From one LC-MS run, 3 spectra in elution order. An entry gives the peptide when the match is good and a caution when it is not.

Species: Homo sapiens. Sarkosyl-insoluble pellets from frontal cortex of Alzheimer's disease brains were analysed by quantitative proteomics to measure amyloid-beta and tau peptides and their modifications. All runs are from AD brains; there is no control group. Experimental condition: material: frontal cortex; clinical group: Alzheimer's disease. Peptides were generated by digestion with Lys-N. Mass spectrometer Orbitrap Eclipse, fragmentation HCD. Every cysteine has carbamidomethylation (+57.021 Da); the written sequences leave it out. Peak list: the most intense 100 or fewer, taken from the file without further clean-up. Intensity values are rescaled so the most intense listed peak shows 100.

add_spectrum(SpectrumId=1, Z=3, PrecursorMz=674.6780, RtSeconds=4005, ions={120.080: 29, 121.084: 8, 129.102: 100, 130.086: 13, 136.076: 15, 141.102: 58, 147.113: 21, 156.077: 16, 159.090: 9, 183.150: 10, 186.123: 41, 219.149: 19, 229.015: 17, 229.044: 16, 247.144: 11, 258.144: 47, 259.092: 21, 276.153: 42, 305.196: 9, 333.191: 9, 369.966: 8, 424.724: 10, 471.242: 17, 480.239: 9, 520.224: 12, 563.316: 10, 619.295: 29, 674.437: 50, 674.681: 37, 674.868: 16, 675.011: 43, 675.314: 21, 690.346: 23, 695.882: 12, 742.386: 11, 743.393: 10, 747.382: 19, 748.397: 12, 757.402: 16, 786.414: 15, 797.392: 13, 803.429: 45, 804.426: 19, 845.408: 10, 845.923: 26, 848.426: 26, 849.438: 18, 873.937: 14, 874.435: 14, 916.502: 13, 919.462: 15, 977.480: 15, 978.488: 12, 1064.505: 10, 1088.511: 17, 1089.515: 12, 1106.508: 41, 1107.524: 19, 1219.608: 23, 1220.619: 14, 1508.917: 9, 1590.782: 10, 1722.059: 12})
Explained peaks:
ion	m/z
y1	147.113
y2	276.153
y7	747.382
y8	848.426
y8^2+	424.724
y9	977.480
b15^2+	873.937
y1-18	129.102
y1-17	130.086
y2-18	258.144
y9-18^2+	480.239
b13-17^2+	757.402
precursor^3+	674.681
immonium Y	136.076
precursor^3+ isotope	675.011
y8 isotope	849.438
b15^2+ isotope	874.435
y9 isotope	978.488
Candidates, best first:
- M[+15.9949]KELKVHYETALAESEK, 90%
Calculated monoisotopic mass: 2021.0139 Da
Bond coverage: 5 of 16
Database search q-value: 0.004
Species: Homo sapiens

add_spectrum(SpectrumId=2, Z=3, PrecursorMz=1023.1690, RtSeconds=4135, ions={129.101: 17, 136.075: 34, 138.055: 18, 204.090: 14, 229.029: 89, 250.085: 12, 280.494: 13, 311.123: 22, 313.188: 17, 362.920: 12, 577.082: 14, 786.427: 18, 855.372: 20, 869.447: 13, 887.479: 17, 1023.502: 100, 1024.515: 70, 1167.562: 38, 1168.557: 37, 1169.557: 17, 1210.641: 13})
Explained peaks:
ion	m/z
y2	311.123
y8	855.372
y11	1167.562
b8	786.427
b9	887.479
internal PSK	313.188
immonium Y	136.075
y11 isotope	1168.557
y11 2nd isotope	1169.557
Candidates, best first:
- KATDGVTLTGINQTGDQSLPSKPSSVSSYE, 60%

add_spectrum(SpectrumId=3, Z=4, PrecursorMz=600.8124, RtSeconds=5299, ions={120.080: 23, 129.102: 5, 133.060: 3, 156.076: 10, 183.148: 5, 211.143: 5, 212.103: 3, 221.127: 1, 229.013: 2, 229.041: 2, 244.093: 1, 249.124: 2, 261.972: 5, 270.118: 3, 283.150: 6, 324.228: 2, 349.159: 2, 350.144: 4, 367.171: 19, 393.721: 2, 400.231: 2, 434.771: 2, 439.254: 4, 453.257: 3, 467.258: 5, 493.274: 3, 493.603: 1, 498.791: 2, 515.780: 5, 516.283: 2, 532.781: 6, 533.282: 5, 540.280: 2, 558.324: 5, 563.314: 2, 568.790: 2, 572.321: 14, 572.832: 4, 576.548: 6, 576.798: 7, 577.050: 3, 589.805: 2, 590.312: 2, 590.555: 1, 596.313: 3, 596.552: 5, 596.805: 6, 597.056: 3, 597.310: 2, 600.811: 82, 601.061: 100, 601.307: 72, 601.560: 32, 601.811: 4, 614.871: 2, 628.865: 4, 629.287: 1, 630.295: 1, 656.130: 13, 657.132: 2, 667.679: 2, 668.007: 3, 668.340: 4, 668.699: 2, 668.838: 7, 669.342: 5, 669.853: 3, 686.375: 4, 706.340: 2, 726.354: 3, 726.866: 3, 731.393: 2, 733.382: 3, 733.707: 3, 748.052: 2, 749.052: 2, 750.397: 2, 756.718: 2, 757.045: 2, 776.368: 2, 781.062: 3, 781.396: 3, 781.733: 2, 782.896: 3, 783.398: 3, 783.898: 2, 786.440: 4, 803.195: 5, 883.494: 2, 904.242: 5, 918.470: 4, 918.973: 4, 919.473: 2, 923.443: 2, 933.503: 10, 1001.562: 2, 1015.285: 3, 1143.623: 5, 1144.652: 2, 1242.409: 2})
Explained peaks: no ion series assigned
Candidates, best first: none found